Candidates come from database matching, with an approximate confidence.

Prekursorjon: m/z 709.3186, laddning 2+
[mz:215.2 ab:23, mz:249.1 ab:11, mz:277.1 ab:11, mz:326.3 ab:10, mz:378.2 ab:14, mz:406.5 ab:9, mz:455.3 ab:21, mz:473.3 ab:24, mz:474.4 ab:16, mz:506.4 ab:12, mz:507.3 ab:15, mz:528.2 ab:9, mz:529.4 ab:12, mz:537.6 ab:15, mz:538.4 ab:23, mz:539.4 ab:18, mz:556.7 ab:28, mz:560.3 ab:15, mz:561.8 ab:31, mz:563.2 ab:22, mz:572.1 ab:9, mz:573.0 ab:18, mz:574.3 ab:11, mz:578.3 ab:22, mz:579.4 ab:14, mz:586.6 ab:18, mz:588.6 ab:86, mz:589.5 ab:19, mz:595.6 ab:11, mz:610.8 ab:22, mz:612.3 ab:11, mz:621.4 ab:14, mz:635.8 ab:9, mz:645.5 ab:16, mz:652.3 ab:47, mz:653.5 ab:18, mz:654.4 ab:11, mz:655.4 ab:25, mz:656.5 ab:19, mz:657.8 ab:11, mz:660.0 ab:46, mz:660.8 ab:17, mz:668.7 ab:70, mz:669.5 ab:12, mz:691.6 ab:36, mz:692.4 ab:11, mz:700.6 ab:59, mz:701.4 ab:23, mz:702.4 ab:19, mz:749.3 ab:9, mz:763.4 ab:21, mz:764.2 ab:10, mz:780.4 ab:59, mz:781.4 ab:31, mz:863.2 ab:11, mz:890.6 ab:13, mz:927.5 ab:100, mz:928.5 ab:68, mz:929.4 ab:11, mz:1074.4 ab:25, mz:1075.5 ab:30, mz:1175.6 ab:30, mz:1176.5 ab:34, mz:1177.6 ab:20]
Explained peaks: [(538.4, "y4"), (652.3, "y5 +N"), (780.4, "y6 +Q"), (927.5, "y7 +F"), (1074.4, "y8 +M(ox)"), (1175.6, "y9 +T"), (588.6, "y9²⁺"), (763.4, "y6-NH3"), (326.3, "b3-H2O"), (473.3, "b4-H2O"), (749.3, "b6-NH3"), (215.2, "a2"), (700.6, "p-H2O²⁺"), (653.5, "y5 M+1"), (764.2, "y6-NH3 M+1"), (781.4, "y6 M+1"), (928.5, "y7 M+1")]
Assignment: ELTM(ox)FQNDFEK - 99%
PTMs: oxidation on M4
Theoretical neutral mass: 1416.6231 Da
Precursor mass error: -0.3 ppm
Bond coverage: 6 of 10
Protein: Centriole and centriolar satellite protein OFD1 (OFD1, O75665)
Location: 241-251
Measured neutral mass: 1416.623 Da
Order not fixed by the main ion series: E1-L2, D8-K11

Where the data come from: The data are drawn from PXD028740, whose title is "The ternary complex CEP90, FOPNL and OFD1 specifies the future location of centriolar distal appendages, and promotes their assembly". The analysed material came from Homo sapiens. The sample: strain: HEK293 Flp-In T-REx; material: centrosome-nucleus complexes; extract: streptavidin pull-down (BioID). Digestion: trypsin. For these measurements the instrument was Orbitrap Fusion and fragmentation was done by CID. MS2 resolution: low (0.5 m/z tolerance).